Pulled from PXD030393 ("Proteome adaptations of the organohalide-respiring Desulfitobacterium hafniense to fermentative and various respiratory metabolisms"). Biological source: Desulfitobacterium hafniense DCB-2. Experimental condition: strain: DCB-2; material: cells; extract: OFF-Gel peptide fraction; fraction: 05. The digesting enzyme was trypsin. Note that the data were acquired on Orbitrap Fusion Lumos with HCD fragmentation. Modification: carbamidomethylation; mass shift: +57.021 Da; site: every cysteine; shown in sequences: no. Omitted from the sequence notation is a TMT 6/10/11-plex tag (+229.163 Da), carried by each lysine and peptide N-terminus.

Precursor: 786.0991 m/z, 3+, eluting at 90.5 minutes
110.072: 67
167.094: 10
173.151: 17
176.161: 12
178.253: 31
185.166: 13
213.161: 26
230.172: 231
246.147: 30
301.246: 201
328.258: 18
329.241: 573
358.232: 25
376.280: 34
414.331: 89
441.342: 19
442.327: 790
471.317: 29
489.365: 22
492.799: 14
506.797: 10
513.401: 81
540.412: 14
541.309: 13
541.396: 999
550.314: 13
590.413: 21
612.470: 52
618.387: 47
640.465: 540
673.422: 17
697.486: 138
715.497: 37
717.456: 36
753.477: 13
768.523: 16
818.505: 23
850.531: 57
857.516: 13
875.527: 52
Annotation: 376.280 -> y1 +K | 489.365 -> y2 +L | 590.413 -> y3 +T | 753.477 -> y4 +Y | 850.531 -> y5 +P | 358.232 -> b1 +Q | 471.317 -> b2 +I | 618.387 -> b3 +F | 717.456 -> b4 +V | 818.505 -> b5 +T | 875.527 -> b6 +G | 506.797 -> b7(2+) +H | 550.314 -> b8(2+) +S | 857.516 -> b6-18 | 541.309 -> b8-18(2+) | 110.072 -> immonium H | 230.172 -> tag ion
Sequence: QIFVTGHSEYDPYTLK
Confidence in the match: probable
PTMs: only the fixed ones
Molecular formula: C104[13C]8H168N22[15N]2O31
Mass error: +10.1 ppm
Explained intensity: 16%
Cleavages seen: 13 of 15
From protein: Homoserine O-acetyltransferase (metAA, B8FWT4)
Protein's organism: Desulfitobacterium hafniense
Observed mass: 2355.275 Da
Order not fixed by the main ion series: E9-D11